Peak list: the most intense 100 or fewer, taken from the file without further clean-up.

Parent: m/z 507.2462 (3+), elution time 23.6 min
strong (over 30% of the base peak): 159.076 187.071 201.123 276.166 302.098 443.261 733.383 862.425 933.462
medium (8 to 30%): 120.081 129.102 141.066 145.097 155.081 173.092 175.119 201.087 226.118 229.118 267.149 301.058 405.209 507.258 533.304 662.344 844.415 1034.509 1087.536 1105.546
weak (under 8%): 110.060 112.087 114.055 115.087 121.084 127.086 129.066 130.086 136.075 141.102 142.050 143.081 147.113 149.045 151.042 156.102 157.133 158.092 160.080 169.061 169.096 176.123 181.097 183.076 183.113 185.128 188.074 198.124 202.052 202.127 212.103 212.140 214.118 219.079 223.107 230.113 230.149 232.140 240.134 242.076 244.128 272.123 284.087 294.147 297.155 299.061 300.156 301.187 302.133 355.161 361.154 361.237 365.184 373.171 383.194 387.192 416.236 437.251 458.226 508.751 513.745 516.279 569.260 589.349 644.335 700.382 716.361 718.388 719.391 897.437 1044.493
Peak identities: y1 175.119; y2 276.166; y3 405.209; y4 533.304; y5 662.344; y6 733.383; y7 862.425; y8 933.462; y9 1034.509; y10 1105.546; b2 187.071; b3 302.098; y1-NH3 158.092; y4-NH3 516.279; y5-H2O 644.335; y6-NH3 716.361; y7-H2O 844.415; y8-H2O²⁺ 458.226; y10-H2O 1087.536; b2-H2O 169.061; b3-H2O 284.087; b6-H2O 569.260; a2 159.076; int AT-CO 145.097; int AT-H2O 155.081; int IA-CO 157.133; int AT 173.092; int AE-H2O 183.076; int IA 185.128; int AE 201.087; int DI-CO 201.123; int ATA-H2O 226.118; int DI 229.118; int ATA 244.128; int AEA 272.123; int ADI 300.156; int TAE 302.133; int ATAE 373.171; Imm-R-NH3 112.087; a2 iso1 160.080; y1 iso1 176.123; b2 iso1 188.074; int DI-CO iso1 202.127
Proposed peptide: DADIATAEAEKETR 99%
Modified residues: none; Formula: C61H102N18O27; Mass error: +0.4 ppm; Explained intensity: 72%; Bond coverage: 12 of 13; From protein: SPFH domain / Band 7 family protein (BG04_2120, A0A0B6AC21); Protein positions: 211-224; Taxon: Priestia megaterium; Precursor neutral mass: 1518.717 Da

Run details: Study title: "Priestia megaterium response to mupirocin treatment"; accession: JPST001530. Sample organism: Priestia megaterium NBRC 15308 = ATCC 14581. Experimental condition: strain: NBRC 15308 (ATCC 14581). For digestion, trypsin was used. Measured on Q Exactive.